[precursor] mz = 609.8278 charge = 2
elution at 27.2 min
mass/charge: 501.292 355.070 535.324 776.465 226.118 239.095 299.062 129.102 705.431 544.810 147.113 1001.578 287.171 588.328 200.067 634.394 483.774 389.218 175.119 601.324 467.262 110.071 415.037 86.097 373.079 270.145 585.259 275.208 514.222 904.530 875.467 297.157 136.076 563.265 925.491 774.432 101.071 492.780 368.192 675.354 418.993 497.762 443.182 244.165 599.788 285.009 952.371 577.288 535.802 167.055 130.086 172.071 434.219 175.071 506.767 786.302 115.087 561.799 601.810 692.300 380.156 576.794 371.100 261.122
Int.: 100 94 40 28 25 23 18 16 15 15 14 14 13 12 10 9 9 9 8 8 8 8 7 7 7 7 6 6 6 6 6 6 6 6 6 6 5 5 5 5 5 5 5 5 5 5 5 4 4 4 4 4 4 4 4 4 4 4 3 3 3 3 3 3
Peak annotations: y1 = 147.113, y2 = 275.208, y4 = 535.324, y5 = 634.394, y6 = 705.431, y7 = 776.465, y8 = 904.530, y9 = 1001.578, y9(2+) = 501.292, y10(2+) = 544.810, b4 = 443.182, b5 = 514.222, b6 = 585.259, y1-H2O = 129.102, y1-NH3 = 130.086, y9-NH3(2+) = 492.780, y10-H2O(2+) = 535.802, b2-H2O = 200.067, precursor-NH3(2+) = 601.324, int. PQ = 226.118, int. PY = 261.122, int. PQA = 297.157, int. PQAA = 368.192, int. PYK = 389.218, int. PQAAV = 467.262, imm(Q) = 101.071, imm(Y) = 136.076
Plausible peptides:
1. [Carbamyl]-SSPQAAVPYKK [high, 99%]
Modifications: carbamylation on the N-terminus
Intensity explained: 54%
Bonds covered: 9 of 10
Species: Homo sapiens
Observed mass: 1217.641 Da

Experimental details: The material is from Homo sapiens. The study identifies SUMO-2 target proteins whose SUMOylation changes under replication stress in human cells. U2OS cells expressing His10-SUMO-2 were treated with hydroxyurea for 0, 2 or 24 hours, with parental U2OS cells as purification control, in five biological replicates; a site-specific approach mapped SUMO-2 acceptor lysines. Experimental condition: strain: U2OS; treatment: untreated; time: 0 h; extract: His10-SUMO-2 conjugate purification (denaturing). The digest was prepared with trypsin. MS2 fragmentation method: HCD.